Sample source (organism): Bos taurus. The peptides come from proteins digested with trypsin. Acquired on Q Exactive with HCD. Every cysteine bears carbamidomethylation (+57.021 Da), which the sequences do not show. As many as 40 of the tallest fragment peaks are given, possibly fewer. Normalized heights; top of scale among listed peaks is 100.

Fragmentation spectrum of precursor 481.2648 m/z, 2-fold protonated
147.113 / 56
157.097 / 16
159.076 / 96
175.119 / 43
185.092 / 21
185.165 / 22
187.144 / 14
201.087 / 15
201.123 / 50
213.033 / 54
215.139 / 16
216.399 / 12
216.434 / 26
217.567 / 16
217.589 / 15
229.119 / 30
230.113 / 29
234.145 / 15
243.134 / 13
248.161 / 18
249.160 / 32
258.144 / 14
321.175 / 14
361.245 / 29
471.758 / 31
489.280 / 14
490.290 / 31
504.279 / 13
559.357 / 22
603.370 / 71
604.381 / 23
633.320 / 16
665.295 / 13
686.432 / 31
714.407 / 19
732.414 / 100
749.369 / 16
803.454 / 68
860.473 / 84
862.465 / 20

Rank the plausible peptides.
* TGAELETLK, probability 0.99

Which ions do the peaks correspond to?
147.113 is y1 +K, 361.245 is y3 +TL, 490.290 is y4 +E, 603.370 is y5 +L, 732.414 is y6 +E, 803.454 is y7 +A, 860.473 is y8 +G, 159.076 is b2 +TG, 230.113 is b3 +A, 714.407 is y6-H2O, 187.144 is internal-TL-CO, 201.087 is internal-AE, 215.139 is internal-TL, 243.134 is internal-EL

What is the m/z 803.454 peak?
At m/z 803.454 the ion is y7, which denotes the last 7 residues (AELETLK), charge 1+.